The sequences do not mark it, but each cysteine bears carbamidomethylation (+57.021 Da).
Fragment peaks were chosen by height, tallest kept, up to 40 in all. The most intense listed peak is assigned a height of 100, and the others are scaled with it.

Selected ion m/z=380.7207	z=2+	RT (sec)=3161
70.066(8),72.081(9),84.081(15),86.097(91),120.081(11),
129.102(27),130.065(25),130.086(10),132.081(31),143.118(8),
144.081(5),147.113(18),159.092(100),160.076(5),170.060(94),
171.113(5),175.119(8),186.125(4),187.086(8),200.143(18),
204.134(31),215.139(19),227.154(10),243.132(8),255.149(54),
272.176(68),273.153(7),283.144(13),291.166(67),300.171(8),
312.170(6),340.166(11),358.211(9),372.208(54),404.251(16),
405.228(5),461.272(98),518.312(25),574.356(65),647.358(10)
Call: WLGISGK
Estimated confidence: 99%
Alternatives: none
Molecular formula: C36H57N9O9 | Monoisotopic mass: 759.4279 Da | Error: -1.4 ppm | Intensity explained: 64% | Neutral mass: 759.427 Da | Order not fixed by the main ion series: none
Annotation:
ion	m/z
imm K-NH3	84.081
imm L/I	86.097
y1-H2O	129.102
y1-NH3	130.086
internal LG-CO	143.118
y1	147.113
imm W	159.092
internal LG	171.113
y2-H2O	186.125
y2	204.134
a2	272.176
y3-H2O	273.153
y3	291.166
b2	300.171
precursor-NH3^2	372.208
y4	404.251
y5	461.272
y6	574.356

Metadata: The sample was taken from Methylocystis hydrogenophila. Proteins were proteolysed with trypsin. Spectra were acquired on Q Exactive.